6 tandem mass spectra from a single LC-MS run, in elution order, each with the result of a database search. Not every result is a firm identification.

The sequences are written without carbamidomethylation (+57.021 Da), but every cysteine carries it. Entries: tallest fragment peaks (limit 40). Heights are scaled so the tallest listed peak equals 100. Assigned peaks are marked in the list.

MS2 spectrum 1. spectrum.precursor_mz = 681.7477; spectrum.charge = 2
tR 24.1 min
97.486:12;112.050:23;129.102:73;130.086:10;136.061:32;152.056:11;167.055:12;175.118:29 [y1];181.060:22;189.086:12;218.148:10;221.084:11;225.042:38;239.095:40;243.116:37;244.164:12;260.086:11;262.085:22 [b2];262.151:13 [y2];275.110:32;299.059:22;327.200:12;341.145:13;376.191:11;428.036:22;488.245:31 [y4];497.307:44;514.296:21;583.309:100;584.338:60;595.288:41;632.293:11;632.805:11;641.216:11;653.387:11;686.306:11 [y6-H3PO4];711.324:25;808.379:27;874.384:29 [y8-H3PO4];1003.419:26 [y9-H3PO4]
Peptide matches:
1. NM(ox)ETSES(ph)PESR	tentative
2. NM(ox)ET(ph)SESPESR	speculative
3. NM(ox)ETS(ph)ESPESR	speculative
Positional isomers that this scan does not fully resolve.

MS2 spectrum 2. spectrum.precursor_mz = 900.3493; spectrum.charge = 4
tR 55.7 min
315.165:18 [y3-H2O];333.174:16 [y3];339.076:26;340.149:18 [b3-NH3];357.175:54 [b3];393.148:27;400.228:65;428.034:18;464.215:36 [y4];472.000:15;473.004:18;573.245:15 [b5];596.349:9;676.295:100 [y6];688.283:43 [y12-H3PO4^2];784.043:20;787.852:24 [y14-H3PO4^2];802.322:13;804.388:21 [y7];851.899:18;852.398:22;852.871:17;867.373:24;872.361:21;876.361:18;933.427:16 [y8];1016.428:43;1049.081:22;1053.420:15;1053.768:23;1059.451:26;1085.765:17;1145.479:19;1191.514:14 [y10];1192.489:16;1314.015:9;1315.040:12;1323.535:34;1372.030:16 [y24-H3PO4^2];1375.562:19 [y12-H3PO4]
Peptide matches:
1. NLESEGKPEDEGS(ph)TEDEAKS(ph)DEEEKPDMEGK	tentative
2. NLESEGKPEDEGST(ph)EDEAKS(ph)DEEEKPDMEGK	speculative
3. NLES(ph)EGKPEDEGSTEDEAKS(ph)DEEEKPDMEGK	speculative
Positional isomers that this scan does not fully resolve.

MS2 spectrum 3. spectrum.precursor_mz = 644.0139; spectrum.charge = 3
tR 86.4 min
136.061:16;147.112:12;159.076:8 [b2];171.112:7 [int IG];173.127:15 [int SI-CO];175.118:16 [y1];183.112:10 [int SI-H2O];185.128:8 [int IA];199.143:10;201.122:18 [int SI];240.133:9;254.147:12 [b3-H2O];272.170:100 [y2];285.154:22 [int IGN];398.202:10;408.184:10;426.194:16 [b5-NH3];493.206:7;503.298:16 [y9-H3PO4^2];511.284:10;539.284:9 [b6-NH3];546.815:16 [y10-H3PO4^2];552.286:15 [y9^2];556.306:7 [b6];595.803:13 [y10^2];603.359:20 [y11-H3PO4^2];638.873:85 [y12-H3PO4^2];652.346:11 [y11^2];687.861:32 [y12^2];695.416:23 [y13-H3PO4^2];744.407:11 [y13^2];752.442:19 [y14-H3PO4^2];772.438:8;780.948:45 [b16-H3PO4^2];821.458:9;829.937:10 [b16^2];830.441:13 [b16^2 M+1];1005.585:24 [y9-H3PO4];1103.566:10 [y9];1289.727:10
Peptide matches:
1. ASIGNIALSPSPVRKS(ph)PR	good
2. ASIGNIALSPS(ph)PVRKSPR	speculative
Positional isomers that this scan does not fully resolve.
Calculated mass: 1929.0197 Da

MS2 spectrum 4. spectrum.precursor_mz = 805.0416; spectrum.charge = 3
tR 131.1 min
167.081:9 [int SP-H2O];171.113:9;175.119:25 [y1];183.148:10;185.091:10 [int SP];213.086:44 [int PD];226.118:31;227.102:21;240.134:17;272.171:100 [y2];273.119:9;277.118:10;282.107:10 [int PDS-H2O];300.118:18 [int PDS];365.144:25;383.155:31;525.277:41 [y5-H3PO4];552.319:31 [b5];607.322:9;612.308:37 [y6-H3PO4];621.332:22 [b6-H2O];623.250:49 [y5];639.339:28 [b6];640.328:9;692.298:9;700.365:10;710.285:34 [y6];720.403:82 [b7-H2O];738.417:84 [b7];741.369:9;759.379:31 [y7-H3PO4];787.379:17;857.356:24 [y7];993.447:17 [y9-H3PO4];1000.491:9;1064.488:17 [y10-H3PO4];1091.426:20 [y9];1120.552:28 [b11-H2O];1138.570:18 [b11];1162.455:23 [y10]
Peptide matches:
1. HSTLLSVPDSTLASM(ox)FSPSS(ph)PR	good
2. HSTLLSVPDSTLASM(ox)FSPS(ph)SPR	speculative
Positional isomers that this scan does not fully resolve.
Calculated mass: 2412.1032 Da

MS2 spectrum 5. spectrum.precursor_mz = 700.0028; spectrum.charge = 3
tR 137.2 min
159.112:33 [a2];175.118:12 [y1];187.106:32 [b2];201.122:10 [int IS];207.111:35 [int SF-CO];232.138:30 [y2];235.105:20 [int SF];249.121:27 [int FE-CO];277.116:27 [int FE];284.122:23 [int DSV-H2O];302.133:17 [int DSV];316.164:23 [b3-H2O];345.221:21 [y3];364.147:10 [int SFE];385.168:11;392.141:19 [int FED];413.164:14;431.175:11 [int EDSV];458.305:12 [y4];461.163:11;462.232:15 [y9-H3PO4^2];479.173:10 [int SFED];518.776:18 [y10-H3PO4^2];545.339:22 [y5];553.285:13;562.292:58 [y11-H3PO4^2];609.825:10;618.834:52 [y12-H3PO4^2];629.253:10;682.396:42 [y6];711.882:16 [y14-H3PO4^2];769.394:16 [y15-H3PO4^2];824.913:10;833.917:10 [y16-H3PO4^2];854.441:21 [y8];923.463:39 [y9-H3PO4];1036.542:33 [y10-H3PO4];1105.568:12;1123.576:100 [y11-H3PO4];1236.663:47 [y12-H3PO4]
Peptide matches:
1. VSFEDSVISLS(ph)GDHSIIGR	firm
Calculated mass: 2096.9780 Da

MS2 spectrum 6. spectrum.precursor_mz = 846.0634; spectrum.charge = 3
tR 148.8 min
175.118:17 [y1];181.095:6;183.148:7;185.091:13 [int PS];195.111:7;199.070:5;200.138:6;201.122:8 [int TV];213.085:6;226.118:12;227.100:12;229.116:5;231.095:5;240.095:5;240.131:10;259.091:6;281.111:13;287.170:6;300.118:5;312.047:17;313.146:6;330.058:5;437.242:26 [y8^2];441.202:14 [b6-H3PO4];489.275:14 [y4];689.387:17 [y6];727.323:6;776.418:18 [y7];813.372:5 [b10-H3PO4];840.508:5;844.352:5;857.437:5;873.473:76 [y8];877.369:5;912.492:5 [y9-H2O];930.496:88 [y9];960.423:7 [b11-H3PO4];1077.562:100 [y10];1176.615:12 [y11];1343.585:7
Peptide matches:
1. GSGLGS(ph)PTSSFNSTVFGPSSLNSLR	tentative
2. GS(ph)GLGSPTSSFNSTVFGPSSLNSLR	speculative
3. GSGLGSPTSS(ph)FNSTVFGPSSLNSLR	speculative
4. GSGLGSPTSSFNS(ph)TVFGPSSLNSLR	speculative
Positional isomers that this scan does not fully resolve.

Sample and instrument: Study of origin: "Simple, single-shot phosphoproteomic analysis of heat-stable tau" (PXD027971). Species in the dataset: Macaca mulatta and Rattus norvegicus. Recorded for this sample: material: dorsolateral prefrontal cortex; time: 7 years of age; age group: young; extract: heat-stable fraction, TiO2 phosphopeptide enrichment. Cleaved with trypsin. The measurements were made on Q Exactive.